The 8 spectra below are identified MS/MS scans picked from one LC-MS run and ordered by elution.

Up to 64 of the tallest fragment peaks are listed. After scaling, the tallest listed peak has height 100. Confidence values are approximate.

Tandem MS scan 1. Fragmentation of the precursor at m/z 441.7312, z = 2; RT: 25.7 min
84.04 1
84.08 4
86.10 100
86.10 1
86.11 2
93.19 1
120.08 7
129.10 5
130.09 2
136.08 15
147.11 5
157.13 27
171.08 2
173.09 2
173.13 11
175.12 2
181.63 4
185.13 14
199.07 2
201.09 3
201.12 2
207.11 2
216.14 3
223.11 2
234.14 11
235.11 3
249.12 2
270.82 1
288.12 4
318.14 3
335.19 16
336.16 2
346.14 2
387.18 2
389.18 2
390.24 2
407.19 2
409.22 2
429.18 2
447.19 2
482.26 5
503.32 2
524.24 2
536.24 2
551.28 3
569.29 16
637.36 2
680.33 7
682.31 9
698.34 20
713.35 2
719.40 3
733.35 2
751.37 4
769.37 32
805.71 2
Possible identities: {"IAESFTSK": "99%"}
Annotated peaks: 147.11 [y1 +K], 234.14 [y2 +S], 335.19 [y3 +T], 482.26 [y4 +F], 569.29 [y5 +S], 698.34 [y6 +E], 769.37 [y7 +A], 185.13 [b2 +IA], 129.10 [y1-H2O], 130.09 [y1-NH3], 216.14 [y2-H2O], 551.28 [y5-H2O], 680.33 [y6-H2O], 751.37 [y7-H2O], 157.13 [a2], 173.09 [int(AE-CO)], 201.09 [int(AE)], 207.11 [int(SF-CO)], 235.11 [int(SF)], 249.12 [int(FT)], 288.12 [int(AES)], 318.14 [int(SFT-H2O)], 336.16 [int(SFT)], 84.04 [imm(E-H2O)], 84.08 [imm(K-NH3)], 86.10 [imm(L/I)], 120.08 [imm(F)]

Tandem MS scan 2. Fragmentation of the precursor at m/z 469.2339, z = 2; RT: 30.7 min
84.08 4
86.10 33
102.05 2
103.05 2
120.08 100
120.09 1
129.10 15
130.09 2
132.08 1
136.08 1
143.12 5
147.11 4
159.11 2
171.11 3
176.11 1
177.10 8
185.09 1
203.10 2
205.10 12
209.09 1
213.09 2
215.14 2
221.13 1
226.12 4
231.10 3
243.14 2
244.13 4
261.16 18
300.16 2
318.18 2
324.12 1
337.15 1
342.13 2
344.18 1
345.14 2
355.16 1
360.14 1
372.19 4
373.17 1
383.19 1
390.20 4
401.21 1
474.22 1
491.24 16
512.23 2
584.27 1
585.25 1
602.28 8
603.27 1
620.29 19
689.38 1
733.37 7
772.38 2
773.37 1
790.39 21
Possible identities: {"FGIETENK": "99%"}
Annotated peaks: 147.11 [y1 +K], 261.16 [y2 +N], 390.20 [y3 +E], 491.24 [y4 +T], 620.29 [y5 +E], 733.37 [y6 +I], 790.39 [y7 +G], 205.10 [b2 +FG], 318.18 [b3 +I], 129.10 [y1-H2O], 130.09 [y1-NH3], 244.13 [y2-NH3], 372.19 [y3-H2O], 373.17 [y3-NH3], 474.22 [y4-NH3], 602.28 [y5-H2O], 603.27 [y5-NH3], 772.38 [y7-H2O], 773.37 [y7-NH3], 177.10 [a2], 143.12 [int(GI-CO)], 171.11 [int(GI)], 203.10 [int(ET-CO)], 213.09 [int(ET-H2O)], 215.14 [int(IE-CO)], 231.10 [int(ET)], 243.14 [int(IE)], 300.16 [int(GIE)], 342.13 [int(ETE-H2O)], 344.18 [int(IET)], 345.14 [int(TEN)], 360.14 [int(ETE)], 84.08 [imm(K-NH3)], 86.10 [imm(L/I)], 102.05 [imm(E)], 120.08 [imm(F)]

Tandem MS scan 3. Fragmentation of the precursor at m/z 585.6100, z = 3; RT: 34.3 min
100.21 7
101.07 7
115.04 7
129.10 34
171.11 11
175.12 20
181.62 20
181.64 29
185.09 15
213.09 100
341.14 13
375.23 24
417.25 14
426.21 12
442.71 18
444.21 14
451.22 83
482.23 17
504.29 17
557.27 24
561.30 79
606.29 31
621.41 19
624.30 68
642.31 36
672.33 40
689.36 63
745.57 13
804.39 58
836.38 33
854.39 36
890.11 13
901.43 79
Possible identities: {"EDKPTAPDPDQGESLR": "99%"}
Annotated peaks: 175.12 [y1 +R], 375.23 [y3 +SL], 504.29 [y4 +E], 561.30 [y5 +G], 689.36 [y6 +Q], 804.39 [y7 +D], 901.43 [y8 +P], 451.22 [y8++], 557.27 [y10++ +PD], 642.31 [b6], 854.39 [b8 +PD], 672.33 [y6-NH3], 442.71 [y8-NH3++], 624.30 [b6-H2O], 836.38 [b8-H2O], 185.09 [int(PD-CO)], 213.09 [int(PD)], 482.23 [int(PTAPD)], 101.07 [imm(Q)]

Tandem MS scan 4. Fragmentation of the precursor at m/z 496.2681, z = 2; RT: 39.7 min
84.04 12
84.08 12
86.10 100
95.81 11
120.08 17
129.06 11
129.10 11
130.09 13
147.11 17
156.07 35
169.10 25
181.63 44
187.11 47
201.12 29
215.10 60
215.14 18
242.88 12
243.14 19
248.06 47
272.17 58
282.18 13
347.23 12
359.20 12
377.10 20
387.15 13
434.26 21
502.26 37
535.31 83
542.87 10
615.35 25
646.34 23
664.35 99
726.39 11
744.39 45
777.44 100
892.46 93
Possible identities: {"VDIETSSLK": "99%"}
Annotated peaks: 147.11 [y1 +K], 347.23 [y3 +SL], 434.26 [y4 +S], 535.31 [y5 +T], 664.35 [y6 +E], 777.44 [y7 +I], 892.46 [y8 +D], 215.10 [b2 +VD], 129.10 [y1-H2O], 130.09 [y1-NH3], 646.34 [y6-H2O], 187.11 [a2], 201.12 [int(SL)], 215.14 [int(IE-CO)], 243.14 [int(IE)], 84.04 [imm(E-H2O)], 84.08 [imm(K-NH3)], 86.10 [imm(L/I)]

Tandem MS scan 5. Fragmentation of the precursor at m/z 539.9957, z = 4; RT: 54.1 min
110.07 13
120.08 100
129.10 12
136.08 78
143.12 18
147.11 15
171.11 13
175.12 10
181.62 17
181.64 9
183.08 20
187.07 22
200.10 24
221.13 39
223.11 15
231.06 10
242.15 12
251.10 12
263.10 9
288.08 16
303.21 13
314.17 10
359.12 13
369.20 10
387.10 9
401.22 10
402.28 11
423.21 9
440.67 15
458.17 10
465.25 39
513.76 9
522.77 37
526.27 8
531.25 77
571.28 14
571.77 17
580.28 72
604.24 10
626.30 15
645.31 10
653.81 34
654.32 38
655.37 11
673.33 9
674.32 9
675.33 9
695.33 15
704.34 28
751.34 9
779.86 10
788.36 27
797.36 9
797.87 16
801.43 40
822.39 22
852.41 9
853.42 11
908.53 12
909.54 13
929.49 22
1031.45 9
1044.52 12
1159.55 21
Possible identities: {"AQGGSYGETFDDGAFDHVRK": "99%"}
Annotated peaks: 147.11 [y1 +K], 303.21 [y2 +R], 402.28 [y3 +V], 401.22 [y6++ +FDH], 929.49 [y8 +GA], 465.25 [y8++], 1044.52 [y9 +D], 522.77 [y9++], 1159.55 [y10 +D], 580.28 [y10++], 653.81 [y11++ +F], 704.34 [y12++ +T], 797.36 [y14++ +GE], 200.10 [b2 +AQ], 129.10 [y1-H2O], 513.76 [y9-H2O++], 571.28 [y10-H2O++], 695.33 [y12-H2O++], 788.36 [y14-H2O++], 183.08 [b2-NH3], 604.24 [b7-NH3], 187.07 [int(GE)], 223.11 [int(SY-CO)], 231.06 [int(DD)], 251.10 [int(SY)], 263.10 [int(FD)], 288.08 [int(DDG)], 359.12 [int(DDGA)], 110.07 [imm(H)], 120.08 [imm(F)], 136.08 [imm(Y)], 571.77 [y10-H2O++ isotope], 797.87 [y14++ isotope]

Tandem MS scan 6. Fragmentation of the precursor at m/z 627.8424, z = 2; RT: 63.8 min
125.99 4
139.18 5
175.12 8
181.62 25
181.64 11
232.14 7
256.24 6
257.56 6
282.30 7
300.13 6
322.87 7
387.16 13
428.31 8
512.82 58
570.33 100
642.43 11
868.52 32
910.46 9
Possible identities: {"DDRPEIAILGR": "99%"}
Annotated peaks: 175.12 [y1 +R], 232.14 [y2 +G], 642.43 [y6], 868.52 [y8 +PE], 512.82 [y9++ +R], 570.33 [y10++ +D], 387.16 [b3 +DDR], 910.46 [b8]

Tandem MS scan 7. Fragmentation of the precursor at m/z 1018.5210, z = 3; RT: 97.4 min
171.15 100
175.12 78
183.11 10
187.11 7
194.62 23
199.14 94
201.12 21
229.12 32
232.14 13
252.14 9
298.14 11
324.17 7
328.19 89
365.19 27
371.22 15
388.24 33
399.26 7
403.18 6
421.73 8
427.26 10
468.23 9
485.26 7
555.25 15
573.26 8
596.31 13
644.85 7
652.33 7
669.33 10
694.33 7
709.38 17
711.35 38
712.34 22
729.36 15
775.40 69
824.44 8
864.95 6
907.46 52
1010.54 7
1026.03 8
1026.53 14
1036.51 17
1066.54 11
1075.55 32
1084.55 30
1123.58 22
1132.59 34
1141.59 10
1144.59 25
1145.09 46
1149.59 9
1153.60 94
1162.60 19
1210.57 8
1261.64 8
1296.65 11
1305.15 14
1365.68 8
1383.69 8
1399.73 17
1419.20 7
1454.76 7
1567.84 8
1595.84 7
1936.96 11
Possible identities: {"VVEVSTDPSAPSRPVDELFSVIPEDGRR": "90%"}
Annotated peaks: 175.12 [y1 +R], 388.24 [y3 +GR], 194.62 [y3++], 252.14 [y4++ +D], 729.36 [y6 +PE], 365.19 [y6++], 421.73 [y7++ +I], 644.85 [y11++], 709.38 [y12++ +E], 864.95 [y15++ +PVD], 1162.60 [y21++], 199.14 [b2 +VV], 328.19 [b3 +E], 427.26 [b4 +V], 371.22 [y3-NH3], 485.26 [y4-H2O], 711.35 [y6-H2O], 824.44 [y7-H2O], 1010.54 [y9-H2O], 1399.73 [y12-H2O], 1026.03 [y18-H2O++], 1026.53 [y18-NH3++], 1153.60 [y21-H2O++], 1261.64 [y23-H2O++], 1305.15 [y24-H2O++], 1419.20 [y26-H2O++], 171.15 [a2], 399.26 [a4], 187.11 [int(VS)], 201.12 [int(VE-CO)], 229.12 [int(VE)], 403.18 [int(VSTD)], 555.25 [int(PEDGR)], 596.31 [int(PSAPSR)]

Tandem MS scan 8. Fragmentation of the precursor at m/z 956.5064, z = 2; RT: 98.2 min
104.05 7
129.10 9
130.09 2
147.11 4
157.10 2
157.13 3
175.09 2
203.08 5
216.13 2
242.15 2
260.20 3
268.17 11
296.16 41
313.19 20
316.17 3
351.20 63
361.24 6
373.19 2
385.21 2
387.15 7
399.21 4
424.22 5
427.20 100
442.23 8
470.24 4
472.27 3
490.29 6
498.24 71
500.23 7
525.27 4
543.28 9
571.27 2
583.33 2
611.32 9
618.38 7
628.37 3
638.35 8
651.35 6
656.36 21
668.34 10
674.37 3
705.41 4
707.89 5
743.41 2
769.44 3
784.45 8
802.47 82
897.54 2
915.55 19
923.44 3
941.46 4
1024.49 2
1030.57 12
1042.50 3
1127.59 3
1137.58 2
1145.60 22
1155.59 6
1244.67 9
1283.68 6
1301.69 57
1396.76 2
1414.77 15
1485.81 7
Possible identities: {"[-17.0265]-QAIMAIGVDDIPSKETLK": "99%"}
Annotated peaks: 147.11 [y1 +K], 260.20 [y2 +L], 361.24 [y3 +T], 490.29 [y4 +E], 618.38 [y5 +K], 705.41 [y6 +S], 802.47 [y7 +P], 915.55 [y8 +I], 1030.57 [y9 +D], 1145.60 [y10 +D], 1244.67 [y11 +V], 1301.69 [y12 +G], 651.35 [y12++], 1414.77 [y13 +I], 707.89 [y13++], 1485.81 [y14 +A], 743.41 [y14++], 296.16 [b3 +[-17.0265]-QAI], 427.20 [b4 +M], 498.24 [b5 +A], 611.32 [b6 +I], 668.34 [b7 +G], 129.10 [y1-H2O], 130.09 [y1-NH3], 472.27 [y4-H2O], 784.45 [y7-H2O], 897.54 [y8-H2O], 1127.59 [y10-H2O], 1283.68 [y12-H2O], 1396.76 [y13-H2O], 268.17 [a3], 399.21 [a4], 470.24 [a5], 583.33 [a6], 157.10 [int(GV)], 175.09 [int(MA-CO)], 203.08 [int(MA)], 216.13 [int(SK)], 242.15 [int(AIG)], 313.19 [int(PSK)], 316.17 [int(AIM)], 373.19 [int(MAIG)], 385.21 [int(IGVD)], 387.15 [int(GVDD)], 442.23 [int(PSKE)], 543.28 [int(PSKET)], 656.36 [int(PSKETL)], 104.05 [imm(M)]

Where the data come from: The specimen is from Arabidopsis thaliana. Experimental condition: genotype: DCS3 overexpression (HA tag); treatment: immunoprecipitation bait DCS3 (HA tag). Digestion was done with trypsin. Spectra were recorded on Orbitrap Fusion using HCD fragmentation.